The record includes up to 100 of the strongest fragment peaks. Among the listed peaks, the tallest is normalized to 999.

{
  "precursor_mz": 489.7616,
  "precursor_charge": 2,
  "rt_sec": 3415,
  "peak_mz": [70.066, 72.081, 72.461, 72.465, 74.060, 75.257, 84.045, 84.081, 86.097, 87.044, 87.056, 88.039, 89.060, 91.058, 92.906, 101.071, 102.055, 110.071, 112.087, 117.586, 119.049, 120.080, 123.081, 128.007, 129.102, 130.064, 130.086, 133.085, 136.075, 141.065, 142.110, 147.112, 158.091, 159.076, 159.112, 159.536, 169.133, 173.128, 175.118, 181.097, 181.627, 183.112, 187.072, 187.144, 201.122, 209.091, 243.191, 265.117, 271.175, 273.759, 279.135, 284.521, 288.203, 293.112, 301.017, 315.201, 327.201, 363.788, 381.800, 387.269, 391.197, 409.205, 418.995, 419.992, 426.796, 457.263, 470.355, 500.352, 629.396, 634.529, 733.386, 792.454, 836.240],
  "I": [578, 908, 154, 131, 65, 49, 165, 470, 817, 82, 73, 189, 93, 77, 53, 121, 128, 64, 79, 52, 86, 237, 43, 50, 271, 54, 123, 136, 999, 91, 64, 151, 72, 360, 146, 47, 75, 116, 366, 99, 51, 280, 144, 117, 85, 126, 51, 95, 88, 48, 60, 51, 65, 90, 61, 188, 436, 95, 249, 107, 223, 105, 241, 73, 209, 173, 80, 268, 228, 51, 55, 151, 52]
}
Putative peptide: DAYELVLR - 90%
Chemical formula: C44H71N11O14; Theoretical neutral mass: 977.5182 Da; Error: -9.7 ppm; Share of listed intensity explained: 45%; Cleavages seen: 6 of 7; Source protein: HicB family protein (NITMOv2_2259, A0A0K2GCJ2); Neutral mass: 977.509 Da
Matched peaks: 72.081 V immonium; 84.045 E-H2O immonium; 86.097 L/I immonium; 88.039 a(1); 102.055 E immonium; 112.087 R-NH3 immonium; 136.075 Y immonium; 158.091 y(1)-NH3; 159.076 a(2); 175.118 y(1); 187.072 b(2); 265.117 internal YE-CO; 271.175 y(2)-NH3; 288.203 y(2); 293.112 internal YE; 315.201 y(5)(2+); 387.269 y(3); 500.352 y(4); 629.396 y(5); 792.454 y(6)

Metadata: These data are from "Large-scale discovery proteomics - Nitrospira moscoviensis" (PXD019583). The sample comes from Nitrospira moscoviensis. Recorded for this sample: run type: fraction series; strain: M-1; genome: NZ_CP011801.1; material: cells; medium: NOB mineral salts medium with nitrite; setting: membrane bioreactor, steady state; extract: soluble protein fraction, high pH reversed-phase fractionated; fraction: high pH fraction 3. Proteins were cut into peptides with trypsin. Instrument = Q Exactive.